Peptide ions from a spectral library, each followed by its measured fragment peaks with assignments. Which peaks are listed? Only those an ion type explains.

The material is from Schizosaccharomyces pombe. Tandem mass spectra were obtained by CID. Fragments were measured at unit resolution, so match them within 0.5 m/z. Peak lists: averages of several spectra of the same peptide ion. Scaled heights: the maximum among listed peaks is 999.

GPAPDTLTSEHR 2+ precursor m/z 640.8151
(226.1 52) b3; (312.3 88) y2;
(422.3 83) y7^2+; (519.2 149) y9-18^2+;
(528.2 999) y4; (563.6 173) y10^2+;
(629.4 169) y5; (631.6 425) p-18^2+;
(742.5 73) y6; (843.4 110) y7;
(844.6 34) y7 M+1; (1055.5 168) y9
P(correct): 99%

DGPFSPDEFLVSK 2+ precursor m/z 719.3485
(234.1 53) y2; (333.3 38) y3;
(389.2 55) a4; (417.1 47) b4;
(486.0 183) b5-18; (504.2 165) b5;
(624.2 89) y11-18^2+; (633.3 365) y11^2+;
(652.7 69) y12-18^2+; (661.7 88) y12^2+;
(710.6 163) p-18^2+; (934.4 999) y8;
(935.5 123) y8 M+1; (1021.4 492) y9;
(1022.5 58) y9 M+1; (1105.4 58) b10;
(1168.6 54) y10; (1186.5 94) b11-18;
(1204.4 139) b11
P(correct): 99%

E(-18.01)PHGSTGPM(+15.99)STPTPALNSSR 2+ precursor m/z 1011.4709
(630.3 292) b7-18 or y6-17; (744.5 717) y7;
(892.3 317) b9; (907.4 308) y18^2+;
(942.5 999) y9; (943.6 515) y9 M+1;
(961.4 362) b10-18; (1002.5 362) p-18^2+;
(1062.5 190) b11-18; (1261.6 66) b13-17;
(1374.7 634) y13; (1431.9 382) y14;
(1446.5 195) b15; (1559.7 294) b16
P(correct): 99%

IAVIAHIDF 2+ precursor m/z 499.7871
(157.1 60) a2; (166.1 92) y1;
(185.2 218) b2; (281.2 54) y2;
(284.2 121) b3; (369.2 65) a4;
(397.2 69) b4; (407.9 130) y7^2+;
(417.3 100) b8^2+; (490.5 314) p-18^2+;
(531.4 70) y4; (602.3 298) y5;
(605.5 74) b6; (715.4 511) y6;
(716.5 68) y6 M+1; (718.5 123) b7;
(814.4 999) y7; (815.4 194) y7 M+1;
(833.5 420) b8; (834.4 99) b8 M+1;
(885.4 105) y8
P(correct): 99%

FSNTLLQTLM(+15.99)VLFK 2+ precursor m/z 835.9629
(294.2 197) y2; (407.3 123) y3;
(506.4 177) y4; (545.3 235) b5-18;
(563.3 163) b5; (653.4 258) y5;
(658.5 224) b6-18; (676.3 119) b6;
(766.5 219) y6; (787.5 106) b7-17;
(804.4 181) b7; (827.2 230) p-18^2+;
(867.5 373) y7; (868.5 111) y7 M+1;
(977.5 111) y8-18; (978.6 155) y8-17;
(995.5 638) y8; (996.6 162) y8 M+1;
(1000.5 105) b9-18; (1018.6 104) b9;
(1090.7 129) y9-18; (1108.6 999) y9;
(1109.6 326) y9 M+1; (1165.5 104) b10;
(1221.7 131) y10; (1264.7 144) b11;
(1359.7 160) b12-18; (1377.7 382) b12;
(1378.6 133) b12 M+1
P(correct): 99%